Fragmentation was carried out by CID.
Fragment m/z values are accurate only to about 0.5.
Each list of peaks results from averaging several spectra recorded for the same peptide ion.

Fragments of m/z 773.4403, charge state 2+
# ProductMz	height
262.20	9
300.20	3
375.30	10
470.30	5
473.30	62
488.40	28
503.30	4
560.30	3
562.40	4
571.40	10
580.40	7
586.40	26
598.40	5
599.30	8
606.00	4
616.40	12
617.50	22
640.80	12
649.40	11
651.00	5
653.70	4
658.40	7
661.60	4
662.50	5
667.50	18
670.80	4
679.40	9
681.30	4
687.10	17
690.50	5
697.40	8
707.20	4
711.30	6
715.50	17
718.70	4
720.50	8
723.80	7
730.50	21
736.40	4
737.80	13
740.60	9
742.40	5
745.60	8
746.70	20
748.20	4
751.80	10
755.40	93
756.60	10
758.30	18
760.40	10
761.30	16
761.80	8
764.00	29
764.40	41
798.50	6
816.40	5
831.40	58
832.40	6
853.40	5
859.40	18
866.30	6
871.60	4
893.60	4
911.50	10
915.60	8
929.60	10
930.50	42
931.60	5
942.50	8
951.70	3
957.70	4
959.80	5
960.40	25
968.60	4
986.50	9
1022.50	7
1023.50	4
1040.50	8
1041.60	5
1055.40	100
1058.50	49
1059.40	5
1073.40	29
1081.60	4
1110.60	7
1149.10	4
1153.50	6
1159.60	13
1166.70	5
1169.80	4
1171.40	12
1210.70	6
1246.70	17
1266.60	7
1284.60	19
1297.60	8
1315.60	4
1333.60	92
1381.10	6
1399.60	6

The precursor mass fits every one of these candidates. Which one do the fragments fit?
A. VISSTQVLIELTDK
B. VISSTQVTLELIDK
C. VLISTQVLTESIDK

VISSTQVTLELIDK, candidate B.

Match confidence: 0.99
Ion assignments: 262.20 y2, 300.20 b3, 375.30 y3, 488.40 y4 or b5, 580.40 y10++, 598.40 b6-H2O, 599.30 b6-NH3 or y5-H2O, 616.40 b6, 617.50 y5, 667.50 y12++, 697.40 b7-H2O, 715.50 b7, 730.50 y6, 764.40 prec-H2O++, 798.50 b8-H2O, 816.40 b8, 831.40 y7, 832.40 y7 iso1, 911.50 b9-H2O, 929.60 b9, 930.50 y8, 931.60 y8 iso1, 1058.50 y9, 1059.40 y9 iso1, 1153.50 b11-H2O, 1159.60 y10, 1171.40 b11, 1246.70 y11, 1266.60 b12-H2O, 1284.60 b12, 1315.60 y12-H2O, 1333.60 y12, 1399.60 b13